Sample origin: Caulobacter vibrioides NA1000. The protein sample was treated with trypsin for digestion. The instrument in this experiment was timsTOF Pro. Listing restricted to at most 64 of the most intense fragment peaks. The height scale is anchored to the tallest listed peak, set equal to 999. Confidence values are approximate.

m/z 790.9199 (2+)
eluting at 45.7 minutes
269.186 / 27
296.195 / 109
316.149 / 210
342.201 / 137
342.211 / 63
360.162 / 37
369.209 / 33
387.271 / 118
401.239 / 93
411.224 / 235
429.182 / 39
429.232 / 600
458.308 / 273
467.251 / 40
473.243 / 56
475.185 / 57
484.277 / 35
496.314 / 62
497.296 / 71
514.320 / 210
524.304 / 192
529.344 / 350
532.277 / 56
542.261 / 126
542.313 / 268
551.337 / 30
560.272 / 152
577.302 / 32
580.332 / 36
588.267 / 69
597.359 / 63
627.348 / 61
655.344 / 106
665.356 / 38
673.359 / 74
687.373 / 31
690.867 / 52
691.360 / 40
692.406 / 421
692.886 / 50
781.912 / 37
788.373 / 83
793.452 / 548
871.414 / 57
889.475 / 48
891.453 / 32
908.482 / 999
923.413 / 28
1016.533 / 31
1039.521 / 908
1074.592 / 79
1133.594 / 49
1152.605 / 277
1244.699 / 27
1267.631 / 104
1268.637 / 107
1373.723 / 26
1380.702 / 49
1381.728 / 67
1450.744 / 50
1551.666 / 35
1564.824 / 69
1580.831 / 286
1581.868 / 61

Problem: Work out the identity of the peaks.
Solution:
  296.195 b3-H2O
  316.149 int SLD
  342.201 int LDL
  387.271 y3
  401.239 a4
  411.224 b4-H2O
  429.232 b4
  458.308 y4
  473.243 int LDLM
  475.185 int DLMD
  514.320 a5
  524.304 b5-H2O
  529.344 y5
  542.313 b5
  655.344 b6-H2O
  673.359 b6
  690.867 y12^2
  692.406 y6
  781.912 precursor-H2O^2
  788.373 b7
  793.452 y7
  871.414 b8-H2O
  891.453 y8-NH3
  908.482 y8
  1039.521 y9
  1152.605 y10
  1267.631 y11
  1268.637 y11+i
  1380.702 y12
  1580.831 precursor

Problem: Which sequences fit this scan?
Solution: LSLDLMDTYAALVR
Assignment confidence: very strong, 99%
Not ruled out: -

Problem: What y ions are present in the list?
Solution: y3, y4, y5, y6, y7, y8, y9, y10, y11 and y12.

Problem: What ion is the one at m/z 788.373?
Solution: Peak m/z 788.373 -> b7: the first 7 residues (LSLDLMD), charge 1+.

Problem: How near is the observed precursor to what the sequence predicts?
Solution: Error -1.7 ppm vs. calculated m/z 790.9213.